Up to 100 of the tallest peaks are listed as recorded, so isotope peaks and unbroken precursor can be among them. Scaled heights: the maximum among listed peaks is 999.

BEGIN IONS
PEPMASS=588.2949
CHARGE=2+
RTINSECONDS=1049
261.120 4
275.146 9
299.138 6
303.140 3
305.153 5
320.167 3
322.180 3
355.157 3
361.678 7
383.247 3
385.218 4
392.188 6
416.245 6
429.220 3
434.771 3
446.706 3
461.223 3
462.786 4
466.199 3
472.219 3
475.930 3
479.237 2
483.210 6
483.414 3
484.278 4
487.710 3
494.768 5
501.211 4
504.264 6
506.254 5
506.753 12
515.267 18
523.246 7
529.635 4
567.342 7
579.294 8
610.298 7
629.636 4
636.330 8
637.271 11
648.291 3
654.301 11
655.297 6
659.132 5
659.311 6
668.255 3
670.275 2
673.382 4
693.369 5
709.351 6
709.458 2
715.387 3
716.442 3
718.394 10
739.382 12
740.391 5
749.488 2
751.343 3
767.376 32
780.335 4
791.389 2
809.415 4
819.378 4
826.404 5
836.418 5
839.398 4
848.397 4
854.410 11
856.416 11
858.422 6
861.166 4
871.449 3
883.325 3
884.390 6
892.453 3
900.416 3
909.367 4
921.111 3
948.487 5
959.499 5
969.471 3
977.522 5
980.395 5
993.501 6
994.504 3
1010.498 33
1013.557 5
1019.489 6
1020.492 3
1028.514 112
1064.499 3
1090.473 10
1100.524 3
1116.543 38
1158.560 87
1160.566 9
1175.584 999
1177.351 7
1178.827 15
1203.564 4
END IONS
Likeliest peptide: RYYGNISRF 90%
Modifications: none
Molecular formula: C54H78N16O14
Monoisotopic mass: 1174.5883 Da
Precursor mass error: -11.1 ppm
Share of listed intensity explained: 67%
Bond coverage: 8 of 8
Source protein: Histone-lysine N-methyltransferase EHMT2 (EHMT2, Q96KQ7)
Position in protein: 1102-1110
Fragment ions:
- 322.180: y2
- 636.330: y5
- 693.369: y6
- 856.416: y7
- 1019.489: y8
- 320.167: b2
- 654.301: b5
- 767.376: b6
- 854.410: b7
- 1010.498: b8
- 305.153: y2-NH3
- 392.188: y3-NH3
- 839.398: y7-NH3
- 303.140: b2-NH3
- 466.199: b3-NH3
- 637.271: b5-NH3
- 836.418: b7-H2O
- 993.501: b8-NH3
- 739.382: a6
- 826.404: a7
- 579.294: precursor-H2O^2+
- 1175.584: precursor
- 655.297: b5 iso1
- 740.391: a6 iso1
- 994.504: b8-NH3 iso1
- 1020.492: y8 iso1

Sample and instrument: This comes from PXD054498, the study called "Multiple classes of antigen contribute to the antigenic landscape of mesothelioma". The sample is from Homo sapiens. Experimental condition: material: pleural effusion cells; clinical group: epithelioid malignant pleural mesothelioma; extract: HLA class I peptides (W6/32 immunoprecipitation). The samples were not digested with a protease. The data come from Bruker Daltonics timsTOF series.